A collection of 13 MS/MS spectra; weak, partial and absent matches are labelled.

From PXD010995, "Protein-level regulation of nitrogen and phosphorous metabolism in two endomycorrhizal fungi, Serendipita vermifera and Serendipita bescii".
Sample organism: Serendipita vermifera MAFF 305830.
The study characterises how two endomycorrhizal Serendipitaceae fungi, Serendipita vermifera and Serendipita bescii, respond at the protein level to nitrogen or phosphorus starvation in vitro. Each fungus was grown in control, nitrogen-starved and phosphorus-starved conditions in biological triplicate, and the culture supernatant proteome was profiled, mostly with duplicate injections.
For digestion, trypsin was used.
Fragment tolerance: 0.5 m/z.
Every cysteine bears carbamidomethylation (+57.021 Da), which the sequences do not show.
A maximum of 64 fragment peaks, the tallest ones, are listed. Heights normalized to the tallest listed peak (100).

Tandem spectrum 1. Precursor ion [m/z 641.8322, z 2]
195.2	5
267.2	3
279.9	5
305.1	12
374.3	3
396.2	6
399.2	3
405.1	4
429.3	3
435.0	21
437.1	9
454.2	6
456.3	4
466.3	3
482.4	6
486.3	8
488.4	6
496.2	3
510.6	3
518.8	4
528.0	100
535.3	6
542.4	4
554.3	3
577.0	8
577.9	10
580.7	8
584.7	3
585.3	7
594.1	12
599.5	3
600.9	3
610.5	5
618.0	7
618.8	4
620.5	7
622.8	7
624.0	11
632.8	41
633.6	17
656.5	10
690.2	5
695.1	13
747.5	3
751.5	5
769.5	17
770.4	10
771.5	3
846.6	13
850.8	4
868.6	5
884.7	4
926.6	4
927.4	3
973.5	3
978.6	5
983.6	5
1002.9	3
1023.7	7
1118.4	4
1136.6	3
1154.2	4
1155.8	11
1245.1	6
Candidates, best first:
#1 LDADVISIEASK plus a sodium ion in place of a proton (+21.982 Da), site not determined [probable, 90%]
Annotation:
305.1: y3
456.3: y4
656.5: y6
769.5: y7
868.6: y8
435.0: y8²⁺
983.6: y9
528.0: y10²⁺
585.3: y11²⁺
978.6: b9
1136.6: b11
751.5: y7-H2O
496.2: b5-H2O
486.3: a5
632.8: precursor-H2O²⁺
770.4: y7+i

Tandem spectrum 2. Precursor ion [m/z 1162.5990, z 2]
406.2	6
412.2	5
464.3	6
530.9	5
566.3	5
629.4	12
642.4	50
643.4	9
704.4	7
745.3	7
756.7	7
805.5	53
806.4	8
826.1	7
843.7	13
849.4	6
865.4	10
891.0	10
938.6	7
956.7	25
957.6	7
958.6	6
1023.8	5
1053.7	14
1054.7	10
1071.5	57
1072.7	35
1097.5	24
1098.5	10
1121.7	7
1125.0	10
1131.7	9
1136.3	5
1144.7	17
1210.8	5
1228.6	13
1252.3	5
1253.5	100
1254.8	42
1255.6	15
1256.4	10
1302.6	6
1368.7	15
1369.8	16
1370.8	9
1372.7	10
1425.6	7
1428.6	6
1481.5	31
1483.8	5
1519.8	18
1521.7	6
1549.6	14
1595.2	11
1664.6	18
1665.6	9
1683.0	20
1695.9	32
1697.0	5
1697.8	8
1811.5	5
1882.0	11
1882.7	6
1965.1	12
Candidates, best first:
#1 SINKADTLIDGVYQ(deam)YPTTPAR [probable, 90%]
Annotation:
642.4: y6
805.5: y7
1097.5: y9
1253.5: y11
1368.7: y12
1481.5: y13
1695.9: y15
1882.0: y17
629.4: b6
843.7: b8
956.7: b9
1071.5: b10
1519.8: b14
1683.0: b15
938.6: b9-H2O
1210.8: b12-NH3
1372.7: b13-H2O
1965.1: b18-NH3
1053.7: b10-H2O or y19-H2O²⁺
643.4: y6+i
806.4: y7+i
957.6: b9+i
1072.7: b10+i
1098.5: y9+i
1697.0: y15+i

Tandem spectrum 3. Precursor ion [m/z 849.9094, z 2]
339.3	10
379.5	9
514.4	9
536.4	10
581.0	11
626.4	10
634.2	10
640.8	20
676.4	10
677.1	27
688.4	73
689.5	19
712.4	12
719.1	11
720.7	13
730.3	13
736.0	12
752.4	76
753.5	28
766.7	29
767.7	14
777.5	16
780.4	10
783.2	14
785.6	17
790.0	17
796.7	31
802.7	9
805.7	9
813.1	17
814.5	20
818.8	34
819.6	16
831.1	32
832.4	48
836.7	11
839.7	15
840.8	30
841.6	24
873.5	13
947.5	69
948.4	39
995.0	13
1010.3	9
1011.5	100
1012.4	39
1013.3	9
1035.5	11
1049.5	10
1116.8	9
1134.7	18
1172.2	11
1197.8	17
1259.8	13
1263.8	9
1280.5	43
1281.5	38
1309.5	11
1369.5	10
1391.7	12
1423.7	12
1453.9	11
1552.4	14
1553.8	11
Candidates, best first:
#1 LYAAPVDGSDWQQVK + a sodium ion in place of a proton (+21.982 Da) (site open) [probable, 90%]
Annotation:
688.4: y5
947.5: y8
1280.5: y11
640.8: y11²⁺
676.4: y12²⁺
752.4: b7
1011.5: b10
873.5: y7-NH3
840.8: precursor-H2O²⁺
689.5: y5+i
753.5: b7+i
948.4: y8+i
1012.4: b10+i
1281.5: y11+i

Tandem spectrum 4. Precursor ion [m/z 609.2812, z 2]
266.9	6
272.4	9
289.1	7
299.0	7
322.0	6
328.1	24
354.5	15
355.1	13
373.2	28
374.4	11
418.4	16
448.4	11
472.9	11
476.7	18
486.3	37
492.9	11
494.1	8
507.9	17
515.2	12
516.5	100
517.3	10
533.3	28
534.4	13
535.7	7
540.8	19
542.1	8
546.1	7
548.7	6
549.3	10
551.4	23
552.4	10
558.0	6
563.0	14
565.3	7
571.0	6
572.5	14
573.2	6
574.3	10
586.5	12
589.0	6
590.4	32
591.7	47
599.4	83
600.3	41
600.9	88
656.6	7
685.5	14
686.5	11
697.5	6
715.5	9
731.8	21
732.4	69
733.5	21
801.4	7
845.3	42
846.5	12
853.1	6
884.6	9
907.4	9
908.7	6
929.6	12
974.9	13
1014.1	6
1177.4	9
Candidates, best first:
#1 DAWIQADQ(deam)NR [probable, 90%]
Annotation:
289.1: y2
418.4: y3
533.3: y4
732.4: y6
845.3: y7
516.5: y8²⁺
373.2: b3
486.3: b4
685.5: b6
355.1: b3-H2O
534.4: y4+i
733.5: y6+i
846.5: y7+i

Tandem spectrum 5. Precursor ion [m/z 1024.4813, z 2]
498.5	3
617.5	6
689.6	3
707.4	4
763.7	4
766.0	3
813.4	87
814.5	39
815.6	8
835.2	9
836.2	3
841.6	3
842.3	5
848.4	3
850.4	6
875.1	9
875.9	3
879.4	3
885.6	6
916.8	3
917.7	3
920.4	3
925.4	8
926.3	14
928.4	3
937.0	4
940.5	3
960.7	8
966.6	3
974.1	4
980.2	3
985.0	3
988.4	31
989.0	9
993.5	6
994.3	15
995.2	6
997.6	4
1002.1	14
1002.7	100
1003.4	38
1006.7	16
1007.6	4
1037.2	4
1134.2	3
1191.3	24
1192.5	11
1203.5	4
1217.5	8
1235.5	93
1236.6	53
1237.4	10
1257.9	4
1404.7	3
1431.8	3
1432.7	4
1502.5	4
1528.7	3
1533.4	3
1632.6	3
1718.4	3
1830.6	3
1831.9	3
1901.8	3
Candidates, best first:
#1 TPTSEFYNTGDPVAQSIAK, carrying a sodium ion in place of a proton (+21.982 Da) at an undetermined site [probable, 90%]
Annotation:
617.5: y6
813.4: y8
928.4: y9
875.1: y16²⁺
925.4: y17²⁺
974.1: y18²⁺
848.4: b7
1235.5: b11
1431.8: b13
1901.8: b18
1831.9: y17-H2O
1217.5: b11-H2O
814.5: y8+i
1236.6: b11+i

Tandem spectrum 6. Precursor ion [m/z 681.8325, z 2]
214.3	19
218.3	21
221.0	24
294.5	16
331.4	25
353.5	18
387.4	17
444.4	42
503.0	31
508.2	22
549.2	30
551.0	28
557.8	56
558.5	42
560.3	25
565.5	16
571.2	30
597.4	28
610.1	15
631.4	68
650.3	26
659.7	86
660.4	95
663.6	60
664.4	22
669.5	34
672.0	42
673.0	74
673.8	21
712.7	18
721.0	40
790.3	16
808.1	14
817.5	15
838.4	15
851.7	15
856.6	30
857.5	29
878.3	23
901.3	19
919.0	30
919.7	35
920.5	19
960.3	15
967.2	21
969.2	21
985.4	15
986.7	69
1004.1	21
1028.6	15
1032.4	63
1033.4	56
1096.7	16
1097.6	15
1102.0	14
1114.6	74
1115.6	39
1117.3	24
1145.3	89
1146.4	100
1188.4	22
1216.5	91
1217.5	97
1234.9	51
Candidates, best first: not identified

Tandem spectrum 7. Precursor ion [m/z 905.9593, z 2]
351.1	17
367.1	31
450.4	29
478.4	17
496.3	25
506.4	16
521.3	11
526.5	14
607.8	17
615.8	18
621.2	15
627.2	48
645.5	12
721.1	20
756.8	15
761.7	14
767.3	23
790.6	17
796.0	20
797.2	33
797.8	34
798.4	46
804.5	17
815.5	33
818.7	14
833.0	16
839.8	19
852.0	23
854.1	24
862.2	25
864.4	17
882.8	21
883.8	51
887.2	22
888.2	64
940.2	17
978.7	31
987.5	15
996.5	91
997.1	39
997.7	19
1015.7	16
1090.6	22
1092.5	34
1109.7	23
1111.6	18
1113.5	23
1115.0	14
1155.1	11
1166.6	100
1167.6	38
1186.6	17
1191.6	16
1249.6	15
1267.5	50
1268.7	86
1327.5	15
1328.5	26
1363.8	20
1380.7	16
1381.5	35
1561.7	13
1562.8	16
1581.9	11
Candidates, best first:
#1 DTTLLTGINN(deam)FVASMGR [favoured, 80%]
#2 DTTLLTGIN(deam)NFVASMGR [outside chance, 15%]
Annotation, assuming the first:
450.4: y4
521.3: y5
767.3: y7
996.5: y9
1109.7: y10
1166.6: y11
1267.5: y12
1380.7: y13
797.8: y15²⁺
645.5: b6
815.5: b8
1191.6: b11
864.4: y8-H2O
1249.6: y12-H2O
1363.8: y13-NH3
1561.7: b15-H2O
1562.8: b15-NH3
1167.6: y11+i

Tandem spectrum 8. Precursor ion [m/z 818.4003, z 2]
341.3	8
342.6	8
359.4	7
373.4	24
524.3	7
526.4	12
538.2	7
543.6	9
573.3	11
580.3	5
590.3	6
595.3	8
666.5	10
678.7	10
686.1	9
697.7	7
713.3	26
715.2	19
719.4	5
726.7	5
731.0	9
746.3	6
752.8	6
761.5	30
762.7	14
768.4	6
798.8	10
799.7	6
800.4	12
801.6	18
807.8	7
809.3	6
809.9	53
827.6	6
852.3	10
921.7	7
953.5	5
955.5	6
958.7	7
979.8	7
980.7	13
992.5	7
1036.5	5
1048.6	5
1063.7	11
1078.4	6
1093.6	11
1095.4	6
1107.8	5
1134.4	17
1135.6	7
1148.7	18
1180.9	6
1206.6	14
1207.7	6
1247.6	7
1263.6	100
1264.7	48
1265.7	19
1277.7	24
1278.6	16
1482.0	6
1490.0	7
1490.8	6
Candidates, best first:
#1 NPFALLNEAAAEPEK, carrying a sodium ion in place of a proton (+21.982 Da) at an undetermined site [probable, 90%]
Annotation:
373.4: y3
573.3: y5
715.2: y7
980.7: y9
1093.6: y10
1206.6: y11
1277.7: y12
713.3: y13²⁺
761.5: y14²⁺
359.4: b3
992.5: b9
1063.7: b10
1134.4: b11
1263.6: b12
341.3: b3-H2O
526.4: b5-NH3
1135.6: b11+i
1207.7: y11+i
1264.7: b12+i
1278.6: y12+i

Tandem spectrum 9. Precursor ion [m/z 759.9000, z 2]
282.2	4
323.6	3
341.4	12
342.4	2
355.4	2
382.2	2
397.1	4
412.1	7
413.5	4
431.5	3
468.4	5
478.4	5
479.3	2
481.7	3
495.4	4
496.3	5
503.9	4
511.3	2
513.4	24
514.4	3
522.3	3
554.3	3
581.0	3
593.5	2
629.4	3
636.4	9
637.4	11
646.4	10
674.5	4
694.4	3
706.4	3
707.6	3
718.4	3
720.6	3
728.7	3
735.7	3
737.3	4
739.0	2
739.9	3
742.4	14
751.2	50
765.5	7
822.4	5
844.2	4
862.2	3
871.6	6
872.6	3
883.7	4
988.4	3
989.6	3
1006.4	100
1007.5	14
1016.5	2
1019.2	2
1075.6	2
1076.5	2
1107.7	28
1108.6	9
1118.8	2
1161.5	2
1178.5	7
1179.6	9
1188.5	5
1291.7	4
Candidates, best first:
#1 NLLATPSAN(deam)NLFSR [favoured, 80%]
#2 NLLATPSANN(deam)LFSR [outside chance, 15%]
Annotation, assuming the first:
522.3: y4
636.4: y5
822.4: y7
1006.4: y9
1107.7: y10
1178.5: y11
1291.7: y12
646.4: y12²⁺
341.4: b3
513.4: b5
1161.5: y11-NH3
637.4: y12-H2O²⁺
495.4: b5-H2O
496.3: b5-NH3
593.5: b6-NH3
751.2: precursor-H2O²⁺
514.4: b5+i
1007.5: y9+i
1108.6: y10+i

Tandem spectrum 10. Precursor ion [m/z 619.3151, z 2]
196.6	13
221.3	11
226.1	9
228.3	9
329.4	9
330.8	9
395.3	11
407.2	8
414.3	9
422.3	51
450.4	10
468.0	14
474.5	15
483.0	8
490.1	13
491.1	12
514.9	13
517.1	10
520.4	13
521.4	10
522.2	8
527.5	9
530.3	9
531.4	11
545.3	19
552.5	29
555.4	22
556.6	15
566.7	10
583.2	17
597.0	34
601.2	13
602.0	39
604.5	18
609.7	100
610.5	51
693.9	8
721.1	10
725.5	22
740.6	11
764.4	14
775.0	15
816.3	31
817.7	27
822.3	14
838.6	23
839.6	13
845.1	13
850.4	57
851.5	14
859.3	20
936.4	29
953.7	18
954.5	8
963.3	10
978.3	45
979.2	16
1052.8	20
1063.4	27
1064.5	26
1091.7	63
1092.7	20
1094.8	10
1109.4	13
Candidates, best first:
#1 GQVDLWEQIK with a sodium ion in place of a proton (+21.982 Da) (unlocalised) [probable, 90%]
Annotation:
816.3: y6
953.7: y7
1052.8: y8
422.3: b4
850.4: b7
978.3: b8
1091.7: b9
851.5: b7+i
954.5: y7+i
979.2: b8+i
1092.7: b9+i

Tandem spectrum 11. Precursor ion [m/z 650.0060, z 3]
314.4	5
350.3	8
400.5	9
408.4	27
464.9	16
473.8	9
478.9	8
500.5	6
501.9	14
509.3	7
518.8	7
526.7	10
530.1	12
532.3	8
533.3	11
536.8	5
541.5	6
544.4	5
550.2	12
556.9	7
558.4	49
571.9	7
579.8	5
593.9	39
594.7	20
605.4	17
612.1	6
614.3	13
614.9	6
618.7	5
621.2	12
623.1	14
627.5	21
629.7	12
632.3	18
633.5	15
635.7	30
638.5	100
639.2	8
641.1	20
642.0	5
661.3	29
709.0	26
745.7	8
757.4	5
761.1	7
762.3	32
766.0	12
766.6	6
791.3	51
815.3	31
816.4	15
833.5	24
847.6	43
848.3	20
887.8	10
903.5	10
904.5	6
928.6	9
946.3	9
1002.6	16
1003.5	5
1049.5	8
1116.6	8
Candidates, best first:
#1 VHLPVDQGGVLATENQ(deam)NR [uncertain, 45%]
#2 VHLPVDQGGVLATENQN(deam)R [outside chance, 35%]
#3 VHLPVDQGGVLATEN(deam)QNR [outside chance, 20%]
Annotation, assuming the first:
532.3: y4
661.3: y5
762.3: y6
833.5: y7
473.8: y8²⁺
350.3: b3
903.5: b9
1002.6: b10
501.9: b10²⁺
558.4: b11²⁺
593.9: b12²⁺
709.0: b14²⁺
766.0: b15²⁺
887.8: b17²⁺
847.6: y16-H2O²⁺
904.5: b9+i
1003.5: b10+i

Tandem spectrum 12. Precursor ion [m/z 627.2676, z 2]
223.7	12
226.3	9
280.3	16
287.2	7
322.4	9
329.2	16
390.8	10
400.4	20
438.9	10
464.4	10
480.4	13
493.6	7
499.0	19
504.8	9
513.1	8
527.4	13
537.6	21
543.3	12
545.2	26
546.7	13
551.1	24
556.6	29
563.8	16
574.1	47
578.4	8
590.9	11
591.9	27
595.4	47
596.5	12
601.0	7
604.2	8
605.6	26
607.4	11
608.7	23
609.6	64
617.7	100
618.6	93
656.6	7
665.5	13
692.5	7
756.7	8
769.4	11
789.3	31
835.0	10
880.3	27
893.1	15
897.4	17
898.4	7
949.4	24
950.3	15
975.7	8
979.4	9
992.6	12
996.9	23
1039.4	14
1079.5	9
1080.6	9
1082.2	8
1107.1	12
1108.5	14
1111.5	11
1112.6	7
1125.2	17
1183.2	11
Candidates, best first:
#1 AADVEDYYGTK and a sodium ion in place of a proton (+21.982 Da), position not fixed by the fragments [probable, 90%]
Annotation:
897.4: y7
499.0: y8²⁺
1111.5: y9
591.9: y10²⁺
949.4: b8
287.2: y3-H2O
979.4: y8-NH3
329.2: a4
898.4: y7+i
950.3: b8+i
1112.6: y9+i

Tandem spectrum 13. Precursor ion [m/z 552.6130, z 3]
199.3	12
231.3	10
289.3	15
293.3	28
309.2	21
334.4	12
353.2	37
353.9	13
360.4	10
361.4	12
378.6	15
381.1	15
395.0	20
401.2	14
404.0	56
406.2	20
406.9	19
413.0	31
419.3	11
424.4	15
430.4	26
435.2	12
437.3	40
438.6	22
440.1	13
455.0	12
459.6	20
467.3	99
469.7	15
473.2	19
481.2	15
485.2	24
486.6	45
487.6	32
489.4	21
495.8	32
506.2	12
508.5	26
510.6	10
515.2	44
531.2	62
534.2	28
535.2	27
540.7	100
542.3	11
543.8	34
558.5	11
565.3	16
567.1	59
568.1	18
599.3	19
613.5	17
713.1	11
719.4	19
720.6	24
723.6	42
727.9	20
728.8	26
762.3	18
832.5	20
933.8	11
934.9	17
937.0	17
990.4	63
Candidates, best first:
#1 TPEYVQ(deam)ITGVGDFTK [probable, 95%]
Annotation:
395.0: y3
567.1: y5
413.0: y8²⁺
469.7: y9²⁺
719.4: b6
832.5: b7
467.3: b8²⁺
990.4: b9
495.8: b9²⁺
473.2: b4-H2O
486.6: b9-H2O²⁺
568.1: y5+i